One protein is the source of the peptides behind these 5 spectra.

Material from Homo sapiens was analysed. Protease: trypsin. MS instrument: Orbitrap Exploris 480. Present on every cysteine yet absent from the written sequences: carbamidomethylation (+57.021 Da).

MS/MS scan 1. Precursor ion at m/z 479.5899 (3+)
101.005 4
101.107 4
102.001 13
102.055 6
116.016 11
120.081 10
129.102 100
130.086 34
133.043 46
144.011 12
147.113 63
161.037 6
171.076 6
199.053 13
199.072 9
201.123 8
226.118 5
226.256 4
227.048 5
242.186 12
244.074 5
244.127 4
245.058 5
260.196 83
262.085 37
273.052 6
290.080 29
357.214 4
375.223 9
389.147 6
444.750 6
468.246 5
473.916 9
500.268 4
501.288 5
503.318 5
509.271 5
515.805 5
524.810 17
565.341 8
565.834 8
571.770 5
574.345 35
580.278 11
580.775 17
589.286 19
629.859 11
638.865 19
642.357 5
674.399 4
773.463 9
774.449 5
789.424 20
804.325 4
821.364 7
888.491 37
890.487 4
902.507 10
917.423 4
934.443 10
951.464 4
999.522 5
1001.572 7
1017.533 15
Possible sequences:
1. CEVFRELKDLK | 99%
Marked peaks:
* 101.11 = immonium K
* 102.06 = immonium E
* 120.08 = immonium F
* 129.10 = y1-H2O
* 130.09 = y1-NH3
* 133.04 = a1
* 147.11 = y1
* 242.19 = y2-H2O
* 244.13 = KD internal
* 260.20 = y2
* 262.09 = a2
* 290.08 = b2
* 357.21 = y3-H2O
* 375.22 = y3
* 389.15 = b3
* 473.92 = precursor-NH3^3+
* 503.32 = y4
* 515.81 = y8-H2O^2+
* 524.81 = y8^2+
* 565.34 = y9-H2O^2+
* 565.83 = y9-NH3^2+
* 574.35 = y9^2+
* 580.28 = b9-H2O^2+
* 580.78 = b9-NH3^2+
* 589.29 = b9^2+
* 629.86 = y10-H2O^2+
* 638.87 = y10^2+
* 804.33 = b6-NH3
* 821.36 = b6
* 917.42 = b7-NH3
* 934.44 = b7

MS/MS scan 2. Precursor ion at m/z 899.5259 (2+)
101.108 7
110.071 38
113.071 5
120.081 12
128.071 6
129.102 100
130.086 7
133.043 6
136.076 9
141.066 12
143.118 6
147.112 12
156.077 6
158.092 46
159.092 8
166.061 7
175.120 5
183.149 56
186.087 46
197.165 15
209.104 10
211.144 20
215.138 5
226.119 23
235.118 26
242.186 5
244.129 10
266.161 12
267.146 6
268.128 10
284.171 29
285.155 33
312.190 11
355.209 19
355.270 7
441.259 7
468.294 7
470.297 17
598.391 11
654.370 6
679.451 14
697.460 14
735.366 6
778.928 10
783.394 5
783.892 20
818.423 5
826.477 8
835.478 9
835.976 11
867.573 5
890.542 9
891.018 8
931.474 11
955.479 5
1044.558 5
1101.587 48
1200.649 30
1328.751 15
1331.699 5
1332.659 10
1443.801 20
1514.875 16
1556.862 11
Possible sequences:
1. KILDKVGINYWLAHK | 99%
Marked peaks:
* 101.11 = a1
* 110.07 = immonium H
* 129.10 = y1-H2O
* 130.09 = y1-NH3
* 136.08 = immonium Y
* 147.11 = y1
* 159.09 = immonium W
* 209.10 = AH internal
* 242.19 = b2
* 244.13 = DK internal
* 266.16 = y2-H2O
* 267.15 = y2-NH3
* 284.17 = y2
* 285.16 = GIN internal
* 355.21 = y3
* 355.27 = b3
* 468.29 = y4
* 470.30 = b4
* 598.39 = b5
* 654.37 = y5
* 679.45 = b6-H2O
* 697.46 = b6
* 778.93 = y13^2+
* 826.48 = b14^2+
* 835.48 = y14^2+
* 835.98 = y14^2+ isotope
* 867.57 = b8
* 891.02 = precursor-NH3^2+
* 931.47 = y7
* 1044.56 = y8
* 1101.59 = y9
* 1200.65 = y10
* 1328.75 = y11
* 1514.88 = b13
* 1556.86 = y13

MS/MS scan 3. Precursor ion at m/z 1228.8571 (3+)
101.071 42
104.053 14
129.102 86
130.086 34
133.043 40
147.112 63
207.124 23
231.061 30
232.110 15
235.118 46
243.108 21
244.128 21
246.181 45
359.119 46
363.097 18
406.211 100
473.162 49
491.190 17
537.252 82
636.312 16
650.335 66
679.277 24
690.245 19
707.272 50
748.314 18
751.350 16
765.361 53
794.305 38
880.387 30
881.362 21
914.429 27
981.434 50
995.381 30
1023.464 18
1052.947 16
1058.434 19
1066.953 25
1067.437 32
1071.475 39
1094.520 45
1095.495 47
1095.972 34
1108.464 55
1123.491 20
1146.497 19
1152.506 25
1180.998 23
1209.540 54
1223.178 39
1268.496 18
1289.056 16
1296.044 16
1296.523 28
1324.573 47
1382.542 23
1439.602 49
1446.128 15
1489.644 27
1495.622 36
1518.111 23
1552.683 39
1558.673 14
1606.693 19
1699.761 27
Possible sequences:
1. DDQNPHSSNICNISCDKFLDDDLTDDIMCVK | 99%
Marked peaks:
* 101.07 = immonium Q
* 104.05 = immonium M
* 129.10 = y1-H2O
* 130.09 = y1-NH3
* 133.04 = immonium C(cam)
* 147.11 = y1
* 207.12 = PH-CO internal
* 231.06 = b2
* 235.12 = PH internal
* 243.11 = QN internal
* 244.13 = DK internal
* 246.18 = y2
* 359.12 = b3
* 363.10 = SCD internal
* 406.21 = y3
* 473.16 = b4
* 491.19 = SCDK internal
* 537.25 = y4
* 636.31 = PHSSNI internal
* 650.34 = y5
* 679.28 = a6
* 690.25 = b6-NH3
* 707.27 = b6
* 748.31 = b13^2+
* 765.36 = y6
* 794.31 = b7
* 880.39 = y7
* 914.43 = y15^2+
* 981.43 = y8
* 995.38 = b9
* 1058.43 = b18-NH3^2+
* 1094.52 = y9
* 1108.46 = b10
* 1123.49 = b19^2+
* 1181.00 = b20^2+
* 1209.54 = y10
* 1223.18 = precursor-NH3^3+
* 1268.50 = b11
* 1289.06 = y21^2+
* 1324.57 = y11
* 1382.54 = b12
* 1439.60 = y12
* 1446.13 = y24^2+
* 1489.64 = y25^2+
* 1495.62 = b13
* 1518.11 = b26^2+
* 1552.68 = y13
* 1606.69 = y27^2+
* 1699.76 = y14

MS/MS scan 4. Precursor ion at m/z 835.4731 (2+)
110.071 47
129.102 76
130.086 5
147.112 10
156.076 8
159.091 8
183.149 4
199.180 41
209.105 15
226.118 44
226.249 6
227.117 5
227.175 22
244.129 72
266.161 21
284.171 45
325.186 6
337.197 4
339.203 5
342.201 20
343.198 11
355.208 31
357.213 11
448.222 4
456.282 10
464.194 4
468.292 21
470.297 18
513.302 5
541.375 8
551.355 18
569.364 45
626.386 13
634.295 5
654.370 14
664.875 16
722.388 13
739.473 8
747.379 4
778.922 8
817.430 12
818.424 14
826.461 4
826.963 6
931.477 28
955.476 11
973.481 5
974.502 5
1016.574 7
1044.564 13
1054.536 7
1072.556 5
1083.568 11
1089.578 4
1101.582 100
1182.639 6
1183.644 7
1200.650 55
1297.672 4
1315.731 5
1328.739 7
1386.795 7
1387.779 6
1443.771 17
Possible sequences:
1. ILDKVGINYWLAHK | 99%
Marked peaks:
* 110.07 = immonium H
* 129.10 = y1-H2O
* 130.09 = y1-NH3
* 147.11 = y1
* 159.09 = immonium W
* 199.18 = a2
* 209.11 = AH internal
* 227.18 = b2
* 244.13 = DK internal
* 266.16 = y2-H2O
* 284.17 = y2
* 337.20 = y3-H2O
* 342.20 = b3
* 343.20 = DKV internal
* 355.21 = y3
* 357.21 = LDK internal
* 456.28 = LDKV internal
* 464.19 = NYW internal
* 468.29 = y4
* 470.30 = b4
* 551.36 = b5-H2O
* 569.36 = b5
* 626.39 = b6
* 654.37 = y5
* 664.88 = y11^2+
* 722.39 = y12^2+
* 739.47 = b7
* 817.43 = y6
* 826.46 = precursor-H2O^2+
* 826.96 = precursor-NH3^2+
* 931.48 = y7
* 1016.57 = b9
* 1044.56 = y8
* 1101.58 = y9
* 1200.65 = y10
* 1315.73 = b11
* 1328.74 = y11
* 1443.77 = y12

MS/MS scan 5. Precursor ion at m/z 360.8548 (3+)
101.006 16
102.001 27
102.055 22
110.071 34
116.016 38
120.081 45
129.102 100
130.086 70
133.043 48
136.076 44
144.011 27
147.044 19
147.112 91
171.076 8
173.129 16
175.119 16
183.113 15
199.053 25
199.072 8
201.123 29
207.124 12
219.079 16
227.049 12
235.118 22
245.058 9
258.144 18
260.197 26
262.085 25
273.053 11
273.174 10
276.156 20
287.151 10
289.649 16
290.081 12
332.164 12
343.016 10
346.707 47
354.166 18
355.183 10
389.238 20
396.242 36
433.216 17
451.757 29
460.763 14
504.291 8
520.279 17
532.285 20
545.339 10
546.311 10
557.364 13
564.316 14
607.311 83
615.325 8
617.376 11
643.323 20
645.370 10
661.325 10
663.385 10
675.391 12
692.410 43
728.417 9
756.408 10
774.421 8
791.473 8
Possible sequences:
1. CEVFRELK | 99%
Marked peaks:
* 102.06 = immonium E
* 120.08 = immonium F
* 129.10 = y1-H2O
* 130.09 = y1-NH3
* 133.04 = a1
* 147.11 = y1
* 260.20 = y2
* 262.09 = a2
* 273.17 = y4^2+
* 290.08 = b2
* 346.71 = y5^2+
* 389.24 = y3
* 396.24 = y6^2+
* 433.22 = FRE internal
* 451.76 = y7-H2O^2+
* 460.76 = y7^2+
* 532.29 = EVFR internal
* 545.34 = y4
* 692.41 = y5
* 791.47 = y6

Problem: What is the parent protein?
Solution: Alpha-lactalbumin (LALBA, P00711, Bos taurus).

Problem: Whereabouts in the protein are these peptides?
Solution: CEVFRELK (25-32), CEVFRELKDLK (25-35), DDQNPHSSNICNISCDKFLDDDLTDDIMCVK (82-112), KILDKVGINYWLAHK (113-127), ILDKVGINYWLAHK (114-127).

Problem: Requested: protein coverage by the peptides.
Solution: 57 of 142 residues covered (40%).